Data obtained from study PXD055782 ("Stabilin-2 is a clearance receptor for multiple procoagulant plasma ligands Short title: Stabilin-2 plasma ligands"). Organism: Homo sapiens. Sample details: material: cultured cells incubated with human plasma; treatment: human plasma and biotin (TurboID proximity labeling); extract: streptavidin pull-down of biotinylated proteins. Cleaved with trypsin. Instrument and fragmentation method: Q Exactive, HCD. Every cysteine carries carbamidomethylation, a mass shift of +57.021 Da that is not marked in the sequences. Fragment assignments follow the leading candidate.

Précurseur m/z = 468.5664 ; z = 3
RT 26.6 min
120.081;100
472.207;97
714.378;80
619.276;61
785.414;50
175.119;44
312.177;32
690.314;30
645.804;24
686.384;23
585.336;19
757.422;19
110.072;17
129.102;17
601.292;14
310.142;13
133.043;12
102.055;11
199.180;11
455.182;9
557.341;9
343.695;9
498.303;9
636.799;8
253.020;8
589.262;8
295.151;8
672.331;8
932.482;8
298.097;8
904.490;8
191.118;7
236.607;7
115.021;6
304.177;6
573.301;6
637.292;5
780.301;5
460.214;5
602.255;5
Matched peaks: 175.119: y1 | 312.177: y2 | 472.207: y3 | 236.607: y3²⁺ | 619.276: y4 | 310.142: y4²⁺ | 690.314: y5 | 589.262: y9²⁺ | 645.804: y10²⁺ | 498.303: b4 | 585.336: b5 | 714.378: b6 | 785.414: b7 | 932.482: b8 | 295.151: y2-NH3 | 455.182: y3-NH3 | 602.255: y4-NH3 | 636.799: y10-H2O²⁺ | 637.292: y10-NH3²⁺ | 199.180: a2 | 557.341: a5 | 686.384: a6 | 757.422: a7 | 904.490: a8 | 298.097: internal CH | 102.055: imm E | 110.072: imm H | 120.081: imm F | 133.043: imm C(cam)
Peptide matches:
#1 LLRDSEAFCHR | 0.99
Elemental formula: C59H94N20O18S
Theoretical neutral mass: 1402.6776 Da
Matched intensity: 89%
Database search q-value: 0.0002
Protein: Cartilage-associated protein (CRTAP, O75718)
Taxon: Homo sapiens
Precursor neutral mass: 1402.677 Da